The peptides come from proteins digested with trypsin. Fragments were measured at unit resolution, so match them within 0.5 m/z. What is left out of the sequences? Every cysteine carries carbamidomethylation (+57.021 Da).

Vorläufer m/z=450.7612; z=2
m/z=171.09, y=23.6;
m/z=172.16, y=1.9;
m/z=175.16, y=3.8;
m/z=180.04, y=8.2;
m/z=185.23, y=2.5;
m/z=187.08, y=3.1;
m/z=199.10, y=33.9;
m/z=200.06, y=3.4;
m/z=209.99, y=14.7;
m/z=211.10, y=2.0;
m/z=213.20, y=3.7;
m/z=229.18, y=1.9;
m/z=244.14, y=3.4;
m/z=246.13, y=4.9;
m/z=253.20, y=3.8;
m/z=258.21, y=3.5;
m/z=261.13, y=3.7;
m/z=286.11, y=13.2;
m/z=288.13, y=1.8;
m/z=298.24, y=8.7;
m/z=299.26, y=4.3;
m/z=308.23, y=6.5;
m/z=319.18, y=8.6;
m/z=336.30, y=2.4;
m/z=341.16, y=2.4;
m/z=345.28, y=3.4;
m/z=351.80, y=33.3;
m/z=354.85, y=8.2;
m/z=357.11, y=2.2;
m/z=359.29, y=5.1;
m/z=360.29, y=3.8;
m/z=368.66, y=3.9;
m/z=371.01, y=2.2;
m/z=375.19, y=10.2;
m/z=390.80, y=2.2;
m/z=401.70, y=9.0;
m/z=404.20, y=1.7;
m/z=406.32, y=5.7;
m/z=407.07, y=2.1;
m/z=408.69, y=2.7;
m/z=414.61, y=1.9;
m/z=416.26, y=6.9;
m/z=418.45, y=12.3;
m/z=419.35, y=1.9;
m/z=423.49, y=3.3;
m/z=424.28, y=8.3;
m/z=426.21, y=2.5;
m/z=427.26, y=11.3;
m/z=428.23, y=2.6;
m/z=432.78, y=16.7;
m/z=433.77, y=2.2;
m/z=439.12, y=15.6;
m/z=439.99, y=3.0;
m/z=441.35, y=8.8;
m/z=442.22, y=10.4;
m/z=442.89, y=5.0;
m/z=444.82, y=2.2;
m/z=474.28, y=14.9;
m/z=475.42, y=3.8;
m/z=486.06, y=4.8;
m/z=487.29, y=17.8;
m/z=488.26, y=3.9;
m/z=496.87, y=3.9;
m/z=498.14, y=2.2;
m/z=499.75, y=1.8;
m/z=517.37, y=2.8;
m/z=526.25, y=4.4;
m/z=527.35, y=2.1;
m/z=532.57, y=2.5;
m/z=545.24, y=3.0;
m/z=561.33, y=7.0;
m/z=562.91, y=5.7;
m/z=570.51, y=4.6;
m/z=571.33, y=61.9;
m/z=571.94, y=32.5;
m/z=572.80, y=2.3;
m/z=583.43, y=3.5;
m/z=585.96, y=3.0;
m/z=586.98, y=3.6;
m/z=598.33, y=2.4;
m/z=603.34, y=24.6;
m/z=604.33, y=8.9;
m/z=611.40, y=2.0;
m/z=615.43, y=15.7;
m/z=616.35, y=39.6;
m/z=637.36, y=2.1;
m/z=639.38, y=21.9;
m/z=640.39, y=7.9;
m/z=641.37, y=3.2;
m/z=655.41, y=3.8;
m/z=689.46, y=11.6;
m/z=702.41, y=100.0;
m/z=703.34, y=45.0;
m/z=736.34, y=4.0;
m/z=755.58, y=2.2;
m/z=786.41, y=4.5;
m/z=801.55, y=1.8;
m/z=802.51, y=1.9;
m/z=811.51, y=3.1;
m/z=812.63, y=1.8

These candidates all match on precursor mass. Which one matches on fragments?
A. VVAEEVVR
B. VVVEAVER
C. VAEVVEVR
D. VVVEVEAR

Result: D, VVVEVEAR. The number of matched b and y ions is 6 for A, 11 for B, 5 for C and 14 for D.

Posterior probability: 99%
Fragment matches: {"171.09": "a2", "175.16": "y1", "199.10": "b2", "246.13": "y2", "298.24": "b3", "351.80": "y6++", "375.19": "y3", "401.70": "y7++", "427.26": "b4", "428.23": "b4 iso1", "474.28": "y4", "475.42": "y4 iso1", "526.25": "b5", "603.34": "y5", "604.33": "y5 iso1", "637.36": "b6-H2O", "655.41": "b6", "702.41": "y6", "703.34": "y6 iso1"}